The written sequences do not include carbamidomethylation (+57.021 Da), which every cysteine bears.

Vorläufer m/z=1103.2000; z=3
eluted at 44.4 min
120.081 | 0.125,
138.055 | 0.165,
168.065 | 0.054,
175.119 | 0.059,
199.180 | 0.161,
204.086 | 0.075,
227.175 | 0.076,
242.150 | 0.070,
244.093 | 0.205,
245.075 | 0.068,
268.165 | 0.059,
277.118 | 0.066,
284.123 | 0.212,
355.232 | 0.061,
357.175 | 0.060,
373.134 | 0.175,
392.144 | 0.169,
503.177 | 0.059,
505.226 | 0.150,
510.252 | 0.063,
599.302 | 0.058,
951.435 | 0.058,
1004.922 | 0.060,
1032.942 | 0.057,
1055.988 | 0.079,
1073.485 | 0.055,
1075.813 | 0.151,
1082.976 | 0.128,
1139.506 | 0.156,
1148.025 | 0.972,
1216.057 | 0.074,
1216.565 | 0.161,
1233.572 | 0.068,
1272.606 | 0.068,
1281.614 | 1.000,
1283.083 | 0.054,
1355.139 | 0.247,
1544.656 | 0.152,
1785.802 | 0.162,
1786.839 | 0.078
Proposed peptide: LLQDEFPGIPSPLDAAVECHRGECQAEGVL, probability 0.90
Theoretical neutral mass: 3306.5649 Da
Mass error: +4.0 ppm
Protein: Hemopexin (HPX, P02790)
Location: 131-160
Species: Homo sapiens
Precursor neutral mass: 3306.578 Da
Residues the ladder does not order: D4-E5, P7-I9, P10-S11, P12-D14, A15-V17, E18-L30
Marked peaks:
1544.656 → y13
1785.802 → y16
1055.988 → y19^2
1148.025 → y21^2
1281.614 → y24^2
1355.139 → y25^2
227.175 → b2
355.232 → b3
599.302 → b5
1139.506 → y21-NH3^2
1272.606 → y24-H2O^2
199.180 → a2
242.150 → int LQ
244.093 → int QD
245.075 → int DE
268.165 → int PGI
277.118 → int EF
357.175 → int LQD
373.134 → int QDE
392.144 → int DEF
510.252 → int PSPLD
120.081 → imm F

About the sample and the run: The sample analysed here came from Homo sapiens. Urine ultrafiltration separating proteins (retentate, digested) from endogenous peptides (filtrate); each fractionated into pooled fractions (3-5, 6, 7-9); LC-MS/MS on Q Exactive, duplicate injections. Recorded for this sample: material: urine; clinical group: healthy; extract: protein fraction (ultrafiltration retentate, digested); fraction: fraction 6; method: LC-MS/MS, Q Exactive. The experiment used HCD for fragmentation.